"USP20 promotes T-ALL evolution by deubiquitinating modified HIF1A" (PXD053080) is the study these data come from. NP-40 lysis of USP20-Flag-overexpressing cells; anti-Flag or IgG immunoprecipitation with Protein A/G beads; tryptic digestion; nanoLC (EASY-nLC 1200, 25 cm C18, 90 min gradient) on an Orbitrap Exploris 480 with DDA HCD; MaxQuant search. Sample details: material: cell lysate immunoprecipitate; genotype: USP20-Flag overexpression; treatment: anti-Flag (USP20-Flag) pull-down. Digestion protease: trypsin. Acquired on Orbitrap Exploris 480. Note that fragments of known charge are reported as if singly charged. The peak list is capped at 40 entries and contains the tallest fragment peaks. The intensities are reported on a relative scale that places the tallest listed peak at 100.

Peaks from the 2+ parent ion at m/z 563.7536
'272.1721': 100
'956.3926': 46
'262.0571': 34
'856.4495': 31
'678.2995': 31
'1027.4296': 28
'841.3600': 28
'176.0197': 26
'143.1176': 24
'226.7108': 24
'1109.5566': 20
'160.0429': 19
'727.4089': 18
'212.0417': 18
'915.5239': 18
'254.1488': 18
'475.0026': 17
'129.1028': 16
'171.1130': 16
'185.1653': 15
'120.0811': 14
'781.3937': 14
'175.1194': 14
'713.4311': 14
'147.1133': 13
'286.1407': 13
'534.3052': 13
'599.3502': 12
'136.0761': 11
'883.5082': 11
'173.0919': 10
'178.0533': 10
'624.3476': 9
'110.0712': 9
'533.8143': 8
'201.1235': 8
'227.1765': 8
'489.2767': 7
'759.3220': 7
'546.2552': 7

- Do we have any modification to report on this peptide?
  Nope.

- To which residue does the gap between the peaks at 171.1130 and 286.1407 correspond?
  For a gap of 115.0277, the match is aspartate (D), with residue mass 115.0269.

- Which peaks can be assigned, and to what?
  {"136.0761": "imm. Y", "143.1176": "a2", "171.1130": "b2", "175.1194": "y1", "286.1407": "b3", "678.2995": "y5", "841.3600": "y6", "956.3926": "y7", "1027.4296": "y8"}

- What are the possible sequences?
  VADYGMWER
Reliability: 99%

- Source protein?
  Phosphorylase b kinase regulatory subunit alpha, liver isoform (PHKA2, P46019), residues 178 to 186.

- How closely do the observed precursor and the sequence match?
  The error is +1.2 ppm, given a calculated m/z of 563.7529.